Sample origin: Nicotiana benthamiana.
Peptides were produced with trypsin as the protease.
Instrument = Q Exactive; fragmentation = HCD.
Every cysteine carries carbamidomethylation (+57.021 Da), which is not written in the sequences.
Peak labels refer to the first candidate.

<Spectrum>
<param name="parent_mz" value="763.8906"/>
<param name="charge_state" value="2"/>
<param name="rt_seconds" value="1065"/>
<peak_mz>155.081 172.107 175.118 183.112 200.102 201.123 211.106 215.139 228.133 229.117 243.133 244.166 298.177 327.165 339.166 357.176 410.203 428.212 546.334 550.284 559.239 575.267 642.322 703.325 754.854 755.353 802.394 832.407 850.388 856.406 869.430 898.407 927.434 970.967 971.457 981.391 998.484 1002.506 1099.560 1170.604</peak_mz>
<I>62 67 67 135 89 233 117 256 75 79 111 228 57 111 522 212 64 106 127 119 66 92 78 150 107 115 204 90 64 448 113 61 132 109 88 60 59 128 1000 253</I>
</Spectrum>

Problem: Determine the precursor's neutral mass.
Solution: 1525.767 Da, i.e. (m/z − 1.00728) × 2.

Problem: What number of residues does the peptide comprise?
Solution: 14 residues in total.

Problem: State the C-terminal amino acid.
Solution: Lysine, K.

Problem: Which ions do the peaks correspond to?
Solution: 244.166 = y2 +PK; 575.267 = y5 +TDD; 703.325 = y6 +Q; 802.394 = y7 +V; 1002.506 = y9 +TV; 1099.560 = y10 +P; 550.284 = y10++; 1170.604 = y11 +A; 229.117 = b2 +EV; 357.176 = b3 +Q; 428.212 = b4 +A; 211.106 = b2-H2O; 339.166 = b3-H2O; 410.203 = b4-H2O; 201.123 = a2; 172.107 = internal-QA-CO; 200.102 = internal-QA; 228.133 = internal-VQ; 298.177 = internal-PTV

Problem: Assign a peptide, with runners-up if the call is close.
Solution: EVQAPTVVQTDDPK (almost certain)

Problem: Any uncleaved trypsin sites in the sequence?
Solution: No, none.

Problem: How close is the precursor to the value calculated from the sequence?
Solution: From the calculated m/z, 763.8885, an error of +2.8 ppm follows.

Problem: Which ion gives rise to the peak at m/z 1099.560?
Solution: m/z 1099.560: y10, the last 10 residues (PTVVQTDDPK), charge 1+.

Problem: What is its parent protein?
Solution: Malate dehydrogenase [NADP], chloroplastic (LOC104222455, A0A1U7WCP6, Nicotiana sylvestris), residues 57 to 70; it is shared, with other genes numbering 2.